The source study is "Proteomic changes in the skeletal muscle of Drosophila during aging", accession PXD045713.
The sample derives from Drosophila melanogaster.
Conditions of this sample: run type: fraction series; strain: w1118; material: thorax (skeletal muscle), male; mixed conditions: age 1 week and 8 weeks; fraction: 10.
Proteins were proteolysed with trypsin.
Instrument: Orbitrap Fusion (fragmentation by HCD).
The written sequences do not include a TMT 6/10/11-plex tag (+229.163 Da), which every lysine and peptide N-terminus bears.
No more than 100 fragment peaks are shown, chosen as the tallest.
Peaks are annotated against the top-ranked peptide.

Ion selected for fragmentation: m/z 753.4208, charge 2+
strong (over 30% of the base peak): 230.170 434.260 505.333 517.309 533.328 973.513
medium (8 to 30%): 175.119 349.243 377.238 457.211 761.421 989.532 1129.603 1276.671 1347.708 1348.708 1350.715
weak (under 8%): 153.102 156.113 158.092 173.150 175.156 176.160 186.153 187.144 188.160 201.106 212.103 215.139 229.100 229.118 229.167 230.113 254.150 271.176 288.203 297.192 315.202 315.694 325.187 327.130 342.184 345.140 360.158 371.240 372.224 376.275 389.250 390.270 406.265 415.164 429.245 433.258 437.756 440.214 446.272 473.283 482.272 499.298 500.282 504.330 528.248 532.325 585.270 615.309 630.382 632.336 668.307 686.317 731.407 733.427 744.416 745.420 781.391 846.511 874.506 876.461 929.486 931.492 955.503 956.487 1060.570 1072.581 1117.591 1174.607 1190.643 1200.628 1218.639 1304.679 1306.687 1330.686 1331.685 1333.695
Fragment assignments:
- y1 +R, 175.119
- y2 +I, 288.203
- y3 +T, 389.250
- y4 +G, 446.272
- y5 +A, 517.309
- y6 +D, 632.336
- y7 +L, 745.420
- y8 +M, 876.461
- y9 +P, 973.513
- y10 +V, 1072.581
- y11 +G, 1129.603
- b1 +F, 377.238
- b2 +G, 434.260
- b3 +V, 533.328
- b4 +P, 630.382
- b5 +M, 761.421
- b6 +L, 874.506
- b7 +D, 989.532
- b8 +A, 1060.570
- b9 +G, 1117.591
- b10 +T, 1218.639
- y1-NH3, 158.092
- y2-NH3, 271.176
- y3-H2O, 371.240
- y3-NH3, 372.224
- y4-NH3, 429.245
- y5-H2O, 499.298
- y5-NH3, 500.282
- y6-NH3, 615.309
- y9-H2O, 955.503
- y9-NH3, 956.487
- b10-H2O, 1200.628
- a1, 349.243
- a2, 406.265
- a3, 505.333
- a5, 733.427
- a6, 846.511
- a10, 1190.643
- precursor-H2O++, 744.416
- internal TI-CO, 187.144
- internal PM-CO, 201.106
- internal AGT-H2O, 212.103
- internal TI, 215.139
- internal PM, 229.100
- internal LD, 229.118
- internal AGT, 230.113
- internal GVP, 254.150
- internal PML, 342.184
- internal DAGT, 345.140
- internal MLD, 360.158
- internal PMLD, 457.211
- internal PMLDA, 528.248
- internal PMLDAG, 585.270
- cleaved tag, 230.170
Putative peptide: FGVPMLDAGTIR (prob. 99%)
Mods: only the fixed ones
Elemental formula: C65[13C]4H113N16[15N]O18S
Calculated mass: 1504.8275 Da
Bond coverage: 11 of 11
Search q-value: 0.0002
Precursor neutral mass: 1504.827 Da